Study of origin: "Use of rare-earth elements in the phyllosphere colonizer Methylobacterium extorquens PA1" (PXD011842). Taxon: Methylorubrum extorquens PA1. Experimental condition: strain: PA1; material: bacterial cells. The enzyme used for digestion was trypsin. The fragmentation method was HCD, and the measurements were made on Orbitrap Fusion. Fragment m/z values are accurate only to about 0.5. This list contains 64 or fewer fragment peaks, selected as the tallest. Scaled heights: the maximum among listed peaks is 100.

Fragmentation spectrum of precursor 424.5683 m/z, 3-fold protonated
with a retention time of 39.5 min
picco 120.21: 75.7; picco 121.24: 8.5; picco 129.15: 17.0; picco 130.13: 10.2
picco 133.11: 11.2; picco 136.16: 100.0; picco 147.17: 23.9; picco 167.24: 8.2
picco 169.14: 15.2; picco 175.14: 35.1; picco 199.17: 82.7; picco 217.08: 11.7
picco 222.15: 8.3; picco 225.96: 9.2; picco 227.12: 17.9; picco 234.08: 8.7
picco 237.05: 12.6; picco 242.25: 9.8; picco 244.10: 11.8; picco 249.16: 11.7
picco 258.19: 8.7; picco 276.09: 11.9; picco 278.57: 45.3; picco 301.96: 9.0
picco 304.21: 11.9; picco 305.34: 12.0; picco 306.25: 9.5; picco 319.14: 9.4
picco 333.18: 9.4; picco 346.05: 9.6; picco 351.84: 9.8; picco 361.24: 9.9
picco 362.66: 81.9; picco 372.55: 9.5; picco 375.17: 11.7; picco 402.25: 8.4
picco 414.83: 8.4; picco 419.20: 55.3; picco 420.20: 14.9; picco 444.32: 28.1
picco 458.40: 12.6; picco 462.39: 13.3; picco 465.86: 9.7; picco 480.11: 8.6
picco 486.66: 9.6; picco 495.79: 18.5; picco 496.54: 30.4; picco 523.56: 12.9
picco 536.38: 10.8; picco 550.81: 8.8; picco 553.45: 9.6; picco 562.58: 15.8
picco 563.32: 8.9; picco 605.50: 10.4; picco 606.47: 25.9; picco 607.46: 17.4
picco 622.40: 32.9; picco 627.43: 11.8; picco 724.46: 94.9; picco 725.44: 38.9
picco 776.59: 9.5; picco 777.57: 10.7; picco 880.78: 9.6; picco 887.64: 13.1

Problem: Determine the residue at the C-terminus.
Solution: Arginine, written R.

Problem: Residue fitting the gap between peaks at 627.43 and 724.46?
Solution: Gap: 97.03 | Match: proline (P) | Residue mass: 97.05

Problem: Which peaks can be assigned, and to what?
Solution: y1 +R = 175.14; y3 +PF = 419.20; y4++ +H = 278.57; y5 +A = 627.43; y6 +P = 724.46; y6++ = 362.66; y7 +Y = 887.64; y7++ = 444.32; y9++ +GT = 523.56; b2 +II = 227.12; y2-H2O = 304.21; y3-NH3 = 402.25; a2 = 199.17; immonium F = 120.21; immonium Y = 136.16; y3 isotope = 420.20; y6 isotope = 725.44

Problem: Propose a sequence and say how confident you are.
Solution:
* IIGTYPAHPFR 99%

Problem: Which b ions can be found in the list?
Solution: b2.

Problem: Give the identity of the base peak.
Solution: The annotation at m/z 136.16 is immonium Y, which stands for the immonium ion of tyrosine.

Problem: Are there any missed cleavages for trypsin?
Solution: None were missed.

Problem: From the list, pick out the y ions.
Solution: y1, y3, y4, y5, y6, y7 and y9.